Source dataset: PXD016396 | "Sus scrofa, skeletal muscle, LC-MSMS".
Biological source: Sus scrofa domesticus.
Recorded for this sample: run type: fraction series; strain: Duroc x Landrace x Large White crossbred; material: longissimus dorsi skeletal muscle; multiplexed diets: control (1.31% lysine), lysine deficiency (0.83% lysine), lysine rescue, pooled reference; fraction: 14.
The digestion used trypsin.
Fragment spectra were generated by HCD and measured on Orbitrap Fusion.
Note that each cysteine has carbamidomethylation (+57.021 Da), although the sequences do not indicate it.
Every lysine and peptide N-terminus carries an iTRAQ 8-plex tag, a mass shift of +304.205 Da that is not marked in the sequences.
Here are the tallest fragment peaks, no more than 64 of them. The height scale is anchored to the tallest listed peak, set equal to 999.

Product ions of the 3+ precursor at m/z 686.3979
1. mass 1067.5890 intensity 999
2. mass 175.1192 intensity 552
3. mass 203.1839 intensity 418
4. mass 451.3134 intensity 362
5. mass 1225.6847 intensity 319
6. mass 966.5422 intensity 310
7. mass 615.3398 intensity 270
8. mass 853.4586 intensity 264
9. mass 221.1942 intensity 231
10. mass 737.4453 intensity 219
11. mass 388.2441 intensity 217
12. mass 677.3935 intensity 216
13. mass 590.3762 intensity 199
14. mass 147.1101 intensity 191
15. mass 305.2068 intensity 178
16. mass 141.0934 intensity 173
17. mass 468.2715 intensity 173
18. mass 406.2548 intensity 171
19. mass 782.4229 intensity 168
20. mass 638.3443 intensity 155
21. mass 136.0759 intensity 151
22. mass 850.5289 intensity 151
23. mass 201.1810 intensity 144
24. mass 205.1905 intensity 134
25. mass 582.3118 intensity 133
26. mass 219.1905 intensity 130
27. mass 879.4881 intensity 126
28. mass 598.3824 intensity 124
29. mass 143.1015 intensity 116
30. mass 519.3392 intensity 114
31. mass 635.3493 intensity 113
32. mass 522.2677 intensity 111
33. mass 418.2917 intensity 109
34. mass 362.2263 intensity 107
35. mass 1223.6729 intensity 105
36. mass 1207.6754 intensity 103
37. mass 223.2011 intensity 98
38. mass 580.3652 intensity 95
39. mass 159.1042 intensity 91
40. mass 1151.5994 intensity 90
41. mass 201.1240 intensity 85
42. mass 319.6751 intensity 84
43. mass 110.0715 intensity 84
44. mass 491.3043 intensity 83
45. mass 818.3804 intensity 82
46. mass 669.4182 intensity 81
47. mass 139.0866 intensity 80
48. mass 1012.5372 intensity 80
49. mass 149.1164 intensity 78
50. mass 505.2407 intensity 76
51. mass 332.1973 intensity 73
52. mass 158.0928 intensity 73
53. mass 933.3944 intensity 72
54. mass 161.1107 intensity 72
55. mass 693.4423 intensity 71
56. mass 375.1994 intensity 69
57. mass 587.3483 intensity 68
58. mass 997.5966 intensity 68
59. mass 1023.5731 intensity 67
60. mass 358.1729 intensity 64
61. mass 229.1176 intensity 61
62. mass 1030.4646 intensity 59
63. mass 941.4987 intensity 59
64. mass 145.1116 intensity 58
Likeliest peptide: SVM(ox)LQIAATELEK
Confidence: 0.90
Molecular formula: C76[13C]14H157N21[15N]2O28S
Theoretical neutral mass: 2056.1700 Da
Precursor mass error: +0.9 ppm
Share of listed intensity explained: 9%
Bonds covered: 6 of 12
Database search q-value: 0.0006
Residues the ladder does not order: S1-V2, L4-Q5, I6-E10
Assignments:
  451.31 y1
  580.37 y2
  693.44 y3
  491.30 b2
  638.34 b3
  879.49 b5